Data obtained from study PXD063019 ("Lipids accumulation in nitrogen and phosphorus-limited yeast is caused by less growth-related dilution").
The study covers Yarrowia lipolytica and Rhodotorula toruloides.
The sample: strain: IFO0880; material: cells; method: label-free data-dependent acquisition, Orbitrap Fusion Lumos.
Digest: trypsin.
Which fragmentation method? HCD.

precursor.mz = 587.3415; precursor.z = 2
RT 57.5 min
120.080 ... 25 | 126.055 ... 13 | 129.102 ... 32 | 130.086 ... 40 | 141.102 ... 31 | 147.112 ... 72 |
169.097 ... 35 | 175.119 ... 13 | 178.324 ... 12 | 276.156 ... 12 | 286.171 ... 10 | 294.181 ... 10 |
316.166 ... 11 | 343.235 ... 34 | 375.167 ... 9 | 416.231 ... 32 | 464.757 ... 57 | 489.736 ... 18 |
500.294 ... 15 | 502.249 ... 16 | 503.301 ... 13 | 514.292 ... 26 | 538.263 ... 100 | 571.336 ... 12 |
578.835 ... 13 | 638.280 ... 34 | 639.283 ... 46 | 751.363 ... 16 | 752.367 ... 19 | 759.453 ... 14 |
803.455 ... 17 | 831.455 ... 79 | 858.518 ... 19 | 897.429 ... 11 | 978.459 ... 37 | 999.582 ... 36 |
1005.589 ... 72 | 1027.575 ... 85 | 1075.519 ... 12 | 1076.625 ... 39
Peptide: PAFVRPYPVK
ID confidence: 99%
Modifications: none; Calculated mass: 1172.6706 Da; Matched intensity: 67%; Bonds covered: 8 of 9; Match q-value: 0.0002; Neutral mass: 1172.668 Da; Specificity: one end was not made by the enzyme
Ions assigned: 147.11 -> y1 | 343.24 -> y3 | 759.45 -> y6 | 858.52 -> y7 | 1005.59 -> y8 | 503.30 -> y8(2+) | 1076.63 -> y9 | 169.10 -> b2 | 316.17 -> b3 | 571.34 -> b5 | 286.17 -> b5(2+) | 831.46 -> b7 | 416.23 -> b7(2+) | 464.76 -> b8(2+) | 1027.58 -> b9 | 514.29 -> b9(2+) | 129.10 -> y1-18 | 130.09 -> y1-17 | 141.10 -> a2 | 803.46 -> a7 | 999.58 -> a9 | 578.84 -> p-17(2+) | 120.08 -> immonium F